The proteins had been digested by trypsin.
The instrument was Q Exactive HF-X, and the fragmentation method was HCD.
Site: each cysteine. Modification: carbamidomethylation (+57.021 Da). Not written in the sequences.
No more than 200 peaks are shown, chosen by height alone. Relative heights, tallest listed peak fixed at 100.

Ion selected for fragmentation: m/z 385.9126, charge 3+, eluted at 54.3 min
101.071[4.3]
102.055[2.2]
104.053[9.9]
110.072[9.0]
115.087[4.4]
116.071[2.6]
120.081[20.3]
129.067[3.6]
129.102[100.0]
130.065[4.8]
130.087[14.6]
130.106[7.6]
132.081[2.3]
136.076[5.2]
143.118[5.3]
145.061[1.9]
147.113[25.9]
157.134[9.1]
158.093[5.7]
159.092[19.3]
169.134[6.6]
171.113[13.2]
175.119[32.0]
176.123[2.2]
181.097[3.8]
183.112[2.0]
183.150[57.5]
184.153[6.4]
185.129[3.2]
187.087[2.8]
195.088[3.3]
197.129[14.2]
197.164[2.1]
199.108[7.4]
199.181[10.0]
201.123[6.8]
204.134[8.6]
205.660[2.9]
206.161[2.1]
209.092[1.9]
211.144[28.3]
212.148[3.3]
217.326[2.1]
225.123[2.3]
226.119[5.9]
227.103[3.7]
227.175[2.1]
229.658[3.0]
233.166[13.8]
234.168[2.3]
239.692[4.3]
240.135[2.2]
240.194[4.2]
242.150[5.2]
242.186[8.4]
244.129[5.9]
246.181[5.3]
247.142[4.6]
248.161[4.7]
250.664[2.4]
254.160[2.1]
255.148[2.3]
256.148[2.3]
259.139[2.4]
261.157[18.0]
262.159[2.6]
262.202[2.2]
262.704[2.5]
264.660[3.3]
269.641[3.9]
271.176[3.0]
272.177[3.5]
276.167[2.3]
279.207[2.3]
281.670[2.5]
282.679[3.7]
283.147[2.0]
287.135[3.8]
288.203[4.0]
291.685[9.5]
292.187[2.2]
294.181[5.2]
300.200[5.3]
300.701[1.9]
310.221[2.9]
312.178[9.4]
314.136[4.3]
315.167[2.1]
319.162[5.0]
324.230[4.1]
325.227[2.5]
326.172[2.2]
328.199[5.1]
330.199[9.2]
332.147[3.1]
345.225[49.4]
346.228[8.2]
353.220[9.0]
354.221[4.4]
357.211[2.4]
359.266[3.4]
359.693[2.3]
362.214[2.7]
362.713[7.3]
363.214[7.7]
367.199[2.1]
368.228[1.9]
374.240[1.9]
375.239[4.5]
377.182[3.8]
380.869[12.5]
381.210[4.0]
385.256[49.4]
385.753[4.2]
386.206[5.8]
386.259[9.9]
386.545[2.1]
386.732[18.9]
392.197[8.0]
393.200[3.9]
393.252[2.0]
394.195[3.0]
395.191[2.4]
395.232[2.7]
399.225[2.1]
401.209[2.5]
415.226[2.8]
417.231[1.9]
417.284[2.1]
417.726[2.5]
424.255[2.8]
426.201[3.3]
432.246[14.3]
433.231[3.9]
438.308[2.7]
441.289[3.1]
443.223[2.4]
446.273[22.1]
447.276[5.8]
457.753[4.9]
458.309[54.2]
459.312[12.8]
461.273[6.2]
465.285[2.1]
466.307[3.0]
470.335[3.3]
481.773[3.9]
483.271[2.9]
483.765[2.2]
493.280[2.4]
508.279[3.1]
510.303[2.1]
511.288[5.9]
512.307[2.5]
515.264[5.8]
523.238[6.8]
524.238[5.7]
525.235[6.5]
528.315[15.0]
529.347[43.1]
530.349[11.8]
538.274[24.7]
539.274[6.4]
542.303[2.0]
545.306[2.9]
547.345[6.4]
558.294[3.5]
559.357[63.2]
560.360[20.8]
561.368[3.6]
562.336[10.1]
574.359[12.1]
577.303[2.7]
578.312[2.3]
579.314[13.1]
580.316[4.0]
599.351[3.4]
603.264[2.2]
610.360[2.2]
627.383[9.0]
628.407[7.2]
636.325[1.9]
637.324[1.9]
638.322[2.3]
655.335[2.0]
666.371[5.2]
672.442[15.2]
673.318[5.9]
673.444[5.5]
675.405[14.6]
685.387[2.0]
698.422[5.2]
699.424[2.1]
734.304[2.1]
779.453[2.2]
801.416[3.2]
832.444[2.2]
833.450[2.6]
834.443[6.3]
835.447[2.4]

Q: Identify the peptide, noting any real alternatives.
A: LKASQVAIGIR
Confidence: 98%
Alternative assignments: none close

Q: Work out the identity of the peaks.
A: 101.071 is imm. Q; 158.093 is y1-17; 175.119 is y1; 176.123 is y1 M+1; 229.658 is y4(2+); 242.150 is int. AIG; 242.186 is b2; 256.148 is b5-17(2+); 264.660 is b5(2+); 271.176 is y2-17; 287.135 is int. ASQ; 288.203 is y2; 315.167 is int. SQV; 328.199 is y3-17; 345.225 is y3; 346.228 is y3 M+1; 386.206 is int. ASQV; 458.309 is y4; 459.312 is y4 M+1; 510.303 is b5-18; 511.288 is b5-17; 528.315 is b5; 529.347 is y5; 530.349 is y5 M+1; 610.360 is b6-17; 627.383 is b6; 698.422 is b7; 699.424 is b7 M+1
Apparently also in the isolation window: KDLKDYFTK (3+), giving 147.113 is y1; 244.129 is b2; 248.161 is y2; 357.211 is b3; 395.232 is y3; 558.294 is y4; 673.318 is y5; 801.416 is y6